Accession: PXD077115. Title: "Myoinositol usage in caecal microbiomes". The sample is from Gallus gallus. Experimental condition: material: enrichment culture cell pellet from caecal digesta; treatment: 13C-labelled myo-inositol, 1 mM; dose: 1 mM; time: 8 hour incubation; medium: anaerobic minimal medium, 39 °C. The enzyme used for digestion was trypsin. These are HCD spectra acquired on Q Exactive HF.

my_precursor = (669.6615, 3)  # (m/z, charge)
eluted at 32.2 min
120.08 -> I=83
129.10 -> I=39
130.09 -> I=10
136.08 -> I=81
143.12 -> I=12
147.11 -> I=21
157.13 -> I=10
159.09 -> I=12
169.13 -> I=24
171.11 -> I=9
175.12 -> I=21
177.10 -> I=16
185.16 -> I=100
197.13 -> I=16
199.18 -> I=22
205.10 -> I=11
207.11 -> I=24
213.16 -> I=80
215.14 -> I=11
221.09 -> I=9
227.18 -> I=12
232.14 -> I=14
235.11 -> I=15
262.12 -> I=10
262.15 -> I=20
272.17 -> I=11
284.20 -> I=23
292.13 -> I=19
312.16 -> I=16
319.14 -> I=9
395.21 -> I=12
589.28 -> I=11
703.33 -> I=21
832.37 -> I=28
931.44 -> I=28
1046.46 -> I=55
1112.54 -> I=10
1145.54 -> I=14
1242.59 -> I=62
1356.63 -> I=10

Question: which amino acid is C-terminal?
R = arginine.

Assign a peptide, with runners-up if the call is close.
VLAYGFNPVDVENGHYGR
Confidence: 0.99
Alternatives: none

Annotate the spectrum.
{"120.08": "immonium F", "136.08": "immonium Y", "169.13": "internal PV-CO", "175.12": "y1", "177.10": "internal GF-CO", "185.16": "a2", "197.13": "internal PV", "205.10": "internal GF", "207.11": "internal AY-CO", "213.16": "b2", "221.09": "internal YG", "232.14": "y2", "235.11": "internal AY", "262.12": "internal FN", "284.20": "b3", "292.13": "internal AYG", "312.16": "internal PVD", "319.14": "internal GFN", "395.21": "y3", "589.28": "y5", "703.33": "y6", "832.37": "y7", "931.44": "y8", "1046.46": "y9", "1145.54": "y10", "1242.59": "y11", "1356.63": "y12"}